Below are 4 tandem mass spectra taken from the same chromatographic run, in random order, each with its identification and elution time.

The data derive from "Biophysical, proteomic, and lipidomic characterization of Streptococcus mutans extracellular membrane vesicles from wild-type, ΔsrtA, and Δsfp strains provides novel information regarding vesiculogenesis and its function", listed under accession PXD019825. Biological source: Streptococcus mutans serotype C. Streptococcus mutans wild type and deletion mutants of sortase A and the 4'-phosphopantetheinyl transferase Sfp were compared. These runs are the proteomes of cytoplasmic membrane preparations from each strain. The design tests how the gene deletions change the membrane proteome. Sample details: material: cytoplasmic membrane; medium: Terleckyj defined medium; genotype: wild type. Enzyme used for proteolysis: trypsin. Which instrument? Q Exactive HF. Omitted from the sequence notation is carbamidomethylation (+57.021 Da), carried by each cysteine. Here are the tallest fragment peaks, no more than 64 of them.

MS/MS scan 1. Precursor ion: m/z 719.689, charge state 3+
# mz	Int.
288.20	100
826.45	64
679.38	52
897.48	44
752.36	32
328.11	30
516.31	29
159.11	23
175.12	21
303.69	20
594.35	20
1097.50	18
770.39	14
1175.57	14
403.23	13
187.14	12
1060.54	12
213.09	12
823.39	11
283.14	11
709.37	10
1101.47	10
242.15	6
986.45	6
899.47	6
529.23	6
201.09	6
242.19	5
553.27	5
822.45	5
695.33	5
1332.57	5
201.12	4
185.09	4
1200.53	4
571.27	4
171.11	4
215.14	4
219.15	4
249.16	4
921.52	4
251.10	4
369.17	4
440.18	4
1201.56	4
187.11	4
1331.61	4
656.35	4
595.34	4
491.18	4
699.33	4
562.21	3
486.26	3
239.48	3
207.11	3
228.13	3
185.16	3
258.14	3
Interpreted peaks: [(175.12, "y1+ +R"), (288.20, "y2+ +L"), (403.23, "y3+ +D"), (516.31, "y4+ +L"), (679.38, "y5+ +Y"), (826.45, "y6+ +F"), (897.48, "y7+ +A"), (1060.54, "y8+ +Y"), (1175.57, "y9+ +D"), (242.19, "b2+ +IK"), (486.26, "b4+ +EN[+0.9840]"), (656.35, "b6+ +GL"), (770.39, "b7+ +N"), (1097.50, "b10+ +PDD"), (1331.61, "b12+ +YA"), (171.11, "internal GL"), (185.09, "internal PD-CO"), (213.09, "internal PD"), (228.13, "internal LN"), (258.14, "internal KE"), (328.11, "internal PDD"), (491.18, "internal PDDY"), (562.21, "internal PDDYA")]
Leading candidate: IKEN[+0.9840]GLNPDDYAFYLDLR - 95%
RT (min): 101.8

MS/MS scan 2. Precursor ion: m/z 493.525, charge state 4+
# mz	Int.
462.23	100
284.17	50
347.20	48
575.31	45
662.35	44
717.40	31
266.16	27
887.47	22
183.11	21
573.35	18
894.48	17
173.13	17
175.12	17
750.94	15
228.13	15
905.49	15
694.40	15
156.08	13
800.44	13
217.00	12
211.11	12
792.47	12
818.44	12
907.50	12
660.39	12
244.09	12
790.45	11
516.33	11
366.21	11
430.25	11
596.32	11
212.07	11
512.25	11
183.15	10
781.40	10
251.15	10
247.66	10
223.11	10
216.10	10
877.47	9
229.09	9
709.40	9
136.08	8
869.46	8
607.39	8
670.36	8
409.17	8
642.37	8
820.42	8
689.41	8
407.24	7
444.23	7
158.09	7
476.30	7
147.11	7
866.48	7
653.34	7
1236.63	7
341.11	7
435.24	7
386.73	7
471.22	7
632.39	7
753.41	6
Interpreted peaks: [(147.11, "y1+ +K"), (284.17, "y2+ +H"), (247.66, "y4++ +PL"), (607.39, "y5+ +I"), (792.47, "y7+ +GQ"), (907.50, "y8+ +N[+0.9840]"), (694.40, "y12++"), (750.94, "y13++ +I"), (228.13, "b2+ +LN"), (471.22, "b4+ +NE"), (1236.63, "b11+"), (266.16, "y2-H2O+"), (476.30, "y4-H2O+"), (211.11, "b2-NH3+")]
Leading candidate: LNNEINRPIN[+0.9840]GQIPLHK - 95%
RT (min): 42.7

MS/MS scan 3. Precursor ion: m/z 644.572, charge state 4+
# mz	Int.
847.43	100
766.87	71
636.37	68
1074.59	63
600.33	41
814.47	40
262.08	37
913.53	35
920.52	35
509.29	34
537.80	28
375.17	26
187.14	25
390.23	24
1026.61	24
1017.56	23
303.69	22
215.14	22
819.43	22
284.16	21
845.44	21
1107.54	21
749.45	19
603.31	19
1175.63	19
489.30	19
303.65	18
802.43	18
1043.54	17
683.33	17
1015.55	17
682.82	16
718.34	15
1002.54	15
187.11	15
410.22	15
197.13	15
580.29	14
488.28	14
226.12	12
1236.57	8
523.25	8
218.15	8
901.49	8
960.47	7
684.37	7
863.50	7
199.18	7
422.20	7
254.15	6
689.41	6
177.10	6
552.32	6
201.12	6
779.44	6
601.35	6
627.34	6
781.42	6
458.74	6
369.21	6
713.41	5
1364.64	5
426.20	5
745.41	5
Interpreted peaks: [(488.28, "y4+"), (603.31, "y5+ +D"), (845.44, "y7+ +NK"), (960.47, "y8+ +D"), (1107.54, "y9+ +F"), (1236.57, "y10+ +E"), (1364.64, "y12+ +GA"), (682.82, "y12++"), (718.34, "y13++ +A"), (766.87, "y14++ +P"), (627.34, "b5+"), (684.37, "b6+ +G"), (847.43, "b7+ +Y"), (1043.54, "b9+ +PV"), (199.18, "a2+"), (819.43, "a7+"), (1015.55, "a9+"), (226.12, "internal PAG"), (426.20, "internal PAGAE")]
Leading candidate: ILREN[+0.9840]GYPVPAGAEFDNKDEALR - 95%
RT (min): 61.7

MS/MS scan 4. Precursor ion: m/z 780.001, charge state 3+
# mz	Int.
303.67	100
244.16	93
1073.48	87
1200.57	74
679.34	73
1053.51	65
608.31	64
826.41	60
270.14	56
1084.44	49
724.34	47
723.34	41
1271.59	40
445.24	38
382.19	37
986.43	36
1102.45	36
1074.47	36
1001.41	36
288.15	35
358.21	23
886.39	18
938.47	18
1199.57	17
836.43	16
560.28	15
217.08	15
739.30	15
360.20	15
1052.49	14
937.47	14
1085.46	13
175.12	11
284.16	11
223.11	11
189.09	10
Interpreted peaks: [(244.16, "y2+ +PK"), (358.21, "y3+ +N"), (445.24, "y4+ +S"), (608.31, "y5+ +Y"), (679.34, "y6+ +A"), (826.41, "y7+ +F"), (986.43, "y8+ +C"), (1073.48, "y9+ +S"), (382.19, "b3+ +MLH"), (886.39, "b9+"), (1001.41, "b10+ +D"), (1102.45, "b11+ +T"), (1084.44, "b11-H2O+"), (1074.47, "a11+"), (189.09, "internal DT-CO"), (217.08, "internal DT")]
Leading candidate: MLHAN[+0.9840]GGGFDTYSCFAYSNPK - 90%
RT (min): 71.6